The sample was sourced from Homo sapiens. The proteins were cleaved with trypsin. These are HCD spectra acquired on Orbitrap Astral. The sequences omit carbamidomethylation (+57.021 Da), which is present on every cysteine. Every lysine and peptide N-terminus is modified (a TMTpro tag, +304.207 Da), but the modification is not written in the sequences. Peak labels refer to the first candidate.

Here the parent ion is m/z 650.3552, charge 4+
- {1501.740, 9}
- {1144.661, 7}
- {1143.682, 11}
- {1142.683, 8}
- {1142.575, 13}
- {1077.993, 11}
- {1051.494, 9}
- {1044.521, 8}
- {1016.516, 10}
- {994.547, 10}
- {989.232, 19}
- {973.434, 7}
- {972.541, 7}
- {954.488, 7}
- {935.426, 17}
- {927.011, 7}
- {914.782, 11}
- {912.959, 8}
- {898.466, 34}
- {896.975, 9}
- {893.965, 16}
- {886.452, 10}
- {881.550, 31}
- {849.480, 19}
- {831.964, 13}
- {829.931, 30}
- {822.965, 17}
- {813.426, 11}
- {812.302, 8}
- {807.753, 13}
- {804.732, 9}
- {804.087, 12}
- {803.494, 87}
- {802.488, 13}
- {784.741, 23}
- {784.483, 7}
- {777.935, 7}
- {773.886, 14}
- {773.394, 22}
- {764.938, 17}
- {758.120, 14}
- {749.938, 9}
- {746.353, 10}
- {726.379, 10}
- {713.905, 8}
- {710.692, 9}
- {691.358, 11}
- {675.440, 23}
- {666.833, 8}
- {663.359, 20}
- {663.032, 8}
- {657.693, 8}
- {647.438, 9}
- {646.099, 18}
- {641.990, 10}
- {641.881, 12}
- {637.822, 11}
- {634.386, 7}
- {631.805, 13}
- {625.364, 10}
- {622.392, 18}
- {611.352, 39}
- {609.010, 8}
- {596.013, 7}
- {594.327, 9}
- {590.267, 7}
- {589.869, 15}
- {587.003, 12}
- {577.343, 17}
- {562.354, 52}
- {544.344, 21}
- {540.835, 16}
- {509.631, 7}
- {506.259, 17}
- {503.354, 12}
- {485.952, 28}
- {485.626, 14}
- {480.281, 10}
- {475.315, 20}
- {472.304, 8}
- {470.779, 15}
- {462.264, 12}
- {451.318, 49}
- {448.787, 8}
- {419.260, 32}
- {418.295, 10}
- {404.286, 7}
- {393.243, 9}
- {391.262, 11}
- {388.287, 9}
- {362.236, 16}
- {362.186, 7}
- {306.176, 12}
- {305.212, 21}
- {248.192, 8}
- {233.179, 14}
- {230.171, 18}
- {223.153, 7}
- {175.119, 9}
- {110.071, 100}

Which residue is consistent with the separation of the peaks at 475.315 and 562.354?
With a residue mass of 87.032, serine (S) matches the gap of 87.039.

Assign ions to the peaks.
451.32 (y1), 611.35 (y2), 306.18 (y2^2), 726.38 (y3), 954.49 (y5), 506.26 (y6^2), 666.83 (y9^2), 773.39 (y11^2), 829.93 (y12^2), 898.47 (y13^2), 641.99 (y14^3), 362.24 (b1), 475.32 (b2), 562.35 (b3), 675.44 (b4), 803.49 (b5), 470.78 (b6^2), 822.97 (b13^2), 994.55 (b16^2), 663.36 (b16^3), 594.33 (y2-NH3), 544.34 (b3-H2O), 462.26 (b6-NH3^2), 625.36 (b9-NH3^2), 647.44 (a4), 646.10 (parent-NH3^4), 110.07 (H immonium), 305.21 (intact tag)

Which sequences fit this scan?
GLSLQHIGRPHSGIDDCK (confidence 0.99)

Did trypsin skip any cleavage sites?
No site was missed.